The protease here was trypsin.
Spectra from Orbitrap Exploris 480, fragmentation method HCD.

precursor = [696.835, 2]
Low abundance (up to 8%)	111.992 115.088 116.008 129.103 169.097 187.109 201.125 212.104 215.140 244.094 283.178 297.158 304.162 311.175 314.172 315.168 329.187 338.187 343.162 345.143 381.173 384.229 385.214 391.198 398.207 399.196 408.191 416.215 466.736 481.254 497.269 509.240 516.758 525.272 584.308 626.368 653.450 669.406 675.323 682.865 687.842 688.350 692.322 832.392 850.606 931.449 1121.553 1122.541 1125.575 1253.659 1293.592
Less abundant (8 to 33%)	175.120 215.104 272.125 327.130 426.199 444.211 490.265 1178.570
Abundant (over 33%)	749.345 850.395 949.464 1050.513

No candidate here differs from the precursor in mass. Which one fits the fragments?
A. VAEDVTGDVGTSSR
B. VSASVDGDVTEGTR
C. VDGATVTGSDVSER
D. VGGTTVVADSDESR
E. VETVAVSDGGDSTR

(C)

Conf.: secure
Annotated peaks: 175.12 = y1, 187.11 = a2, 201.13 = int TV, 215.10 = b2, 244.09 = int DGA, 272.13 = b3, 304.16 = y2, 315.17 = a4, 343.16 = b4, 345.14 = int DGAT, 391.20 = y3, 416.22 = a5, 426.20 = b5-18, 444.21 = b5, 490.27 = y4, 516.76 = y10-18^2, 525.27 = b6-18, 692.32 = y6, 749.35 = y7, 832.39 = y8-18, 850.40 = y8, 931.45 = y9-18, 949.46 = y9, 1050.51 = y10, 1121.55 = y11, 1178.57 = y12, 1293.59 = y13